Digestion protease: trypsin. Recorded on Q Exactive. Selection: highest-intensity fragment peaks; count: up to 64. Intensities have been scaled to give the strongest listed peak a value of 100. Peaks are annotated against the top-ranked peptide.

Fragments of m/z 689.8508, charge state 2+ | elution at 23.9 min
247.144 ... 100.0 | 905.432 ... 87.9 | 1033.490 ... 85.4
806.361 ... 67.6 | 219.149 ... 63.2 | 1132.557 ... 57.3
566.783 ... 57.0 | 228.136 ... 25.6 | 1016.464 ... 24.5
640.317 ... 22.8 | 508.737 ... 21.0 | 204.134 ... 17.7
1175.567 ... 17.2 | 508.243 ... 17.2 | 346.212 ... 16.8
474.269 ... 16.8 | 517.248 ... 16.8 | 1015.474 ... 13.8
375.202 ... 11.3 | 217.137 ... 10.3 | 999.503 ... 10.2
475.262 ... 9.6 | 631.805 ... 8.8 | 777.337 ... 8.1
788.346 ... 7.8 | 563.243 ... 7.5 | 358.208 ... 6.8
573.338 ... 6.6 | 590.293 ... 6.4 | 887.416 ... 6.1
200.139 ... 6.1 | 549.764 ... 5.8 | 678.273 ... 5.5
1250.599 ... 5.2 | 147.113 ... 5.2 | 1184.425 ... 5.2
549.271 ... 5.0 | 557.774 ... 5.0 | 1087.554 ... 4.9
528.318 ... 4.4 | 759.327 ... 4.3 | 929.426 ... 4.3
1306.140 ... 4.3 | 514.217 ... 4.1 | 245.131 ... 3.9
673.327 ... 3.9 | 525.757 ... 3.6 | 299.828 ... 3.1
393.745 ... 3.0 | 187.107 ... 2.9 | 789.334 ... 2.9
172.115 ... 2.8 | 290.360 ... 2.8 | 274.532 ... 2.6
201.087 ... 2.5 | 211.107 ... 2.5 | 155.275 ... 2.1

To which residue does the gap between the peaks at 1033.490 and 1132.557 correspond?
The gap equals 99.067 and corresponds to valine (V), which has a residue mass of 99.068.

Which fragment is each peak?
y1 = 147.113 | y2 = 204.134 | y4 = 475.262 | y5 = 590.293 | y7 = 806.361 | y8 = 905.432 | y9 = 1033.490 | y9(2+) = 517.248 | y10 = 1132.557 | y10(2+) = 566.783 | y11(2+) = 640.317 | b2 = 247.144 | b3 = 346.212 | b4 = 474.269 | b5 = 573.338 | b10 = 1175.567 | y2-NH3 = 187.107 | y6-H2O = 673.327 | y7-H2O = 788.346 | y7-NH3 = 789.334 | y9-H2O = 1015.474 | y9-NH3 = 1016.464 | y9-H2O(2+) = 508.243 | y9-NH3(2+) = 508.737 | y10-H2O(2+) = 557.774 | y11-NH3(2+) = 631.805 | b8-NH3 = 887.416 | a2 = 219.149 | internal-VQ-CO = 200.139 | internal-VQ = 228.136 | internal-FVQ = 375.202

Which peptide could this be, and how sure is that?
VFVQVDTDRDGK, 0.99